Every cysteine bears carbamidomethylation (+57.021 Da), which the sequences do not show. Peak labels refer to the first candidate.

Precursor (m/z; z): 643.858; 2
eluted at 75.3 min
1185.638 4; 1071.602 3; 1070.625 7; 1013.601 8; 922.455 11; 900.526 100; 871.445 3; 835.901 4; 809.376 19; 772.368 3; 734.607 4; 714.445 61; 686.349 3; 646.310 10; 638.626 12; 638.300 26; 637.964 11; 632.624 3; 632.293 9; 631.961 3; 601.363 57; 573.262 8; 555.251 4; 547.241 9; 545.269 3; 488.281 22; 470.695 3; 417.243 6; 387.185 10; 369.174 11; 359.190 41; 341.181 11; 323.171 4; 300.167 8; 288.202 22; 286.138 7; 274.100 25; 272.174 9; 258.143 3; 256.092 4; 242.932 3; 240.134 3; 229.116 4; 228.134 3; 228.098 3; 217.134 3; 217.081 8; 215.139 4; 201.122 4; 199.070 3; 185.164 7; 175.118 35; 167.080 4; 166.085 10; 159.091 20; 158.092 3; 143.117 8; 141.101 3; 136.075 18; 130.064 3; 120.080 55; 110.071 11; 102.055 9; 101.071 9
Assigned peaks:
175.12 y1
288.20 y2
417.24 y3
488.28 y4
601.36 y5
714.45 y6
900.53 y7
1013.60 y8
1070.63 y9
1185.64 y10
217.08 b2
274.10 b3
387.19 b4
573.26 b5
686.35 b6
158.09 y1-NH3
199.07 b2-H2O
256.09 b3-H2O
369.17 b4-H2O
555.25 b5-H2O
359.19 a4
545.27 a5
272.17 internal IW-CO
286.14 internal N(deam)GI
300.17 internal IW
102.06 immonium E
159.09 immonium W
Candidate: TN(deam)GIWILAELR
Estimated probability: 99%
Modified residues: deamidation on N2
Formula: C59H95N15O17
Explained intensity: 62%
Bonds covered: 10 of 10
From protein: AP-2 complex subunit beta (AP2B1, P63010)
Neutral mass: 1285.701 Da
Order not shown by the fragments: none

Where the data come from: Organism: Homo sapiens. Tandem mass spectra were obtained by HCD.